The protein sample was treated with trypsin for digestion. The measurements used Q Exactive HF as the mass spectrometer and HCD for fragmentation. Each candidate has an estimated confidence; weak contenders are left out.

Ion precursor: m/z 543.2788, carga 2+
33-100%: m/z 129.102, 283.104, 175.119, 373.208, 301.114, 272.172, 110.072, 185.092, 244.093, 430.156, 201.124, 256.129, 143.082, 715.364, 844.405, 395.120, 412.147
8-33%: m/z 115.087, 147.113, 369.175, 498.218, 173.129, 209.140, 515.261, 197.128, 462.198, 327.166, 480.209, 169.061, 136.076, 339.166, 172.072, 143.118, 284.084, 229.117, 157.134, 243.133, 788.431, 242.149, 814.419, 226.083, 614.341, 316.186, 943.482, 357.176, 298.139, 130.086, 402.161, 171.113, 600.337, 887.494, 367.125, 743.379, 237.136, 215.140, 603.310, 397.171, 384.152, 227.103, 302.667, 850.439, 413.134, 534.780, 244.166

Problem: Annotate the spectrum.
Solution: y1 +K (147.113), y3 +PE (373.208), y5 +VQ (600.337), y6 +D (715.364), y7 +E (844.405), y8 +V (943.482), b2 +AA (143.082), b3 +V (242.149), y1-H2O (129.102), y1-NH3 (130.086), a2 (115.087)

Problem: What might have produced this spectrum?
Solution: AAVEDVQPEK
How sure: firm, 99%

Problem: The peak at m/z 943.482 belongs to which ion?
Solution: The peak at m/z 943.482 is y8: the last 8 residues (VEDVQPEK), charge 1+.

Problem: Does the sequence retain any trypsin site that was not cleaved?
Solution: Zero missed sites.

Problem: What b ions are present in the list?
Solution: b2 and b3.

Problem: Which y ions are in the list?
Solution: y1, y3, y5, y6, y7 and y8.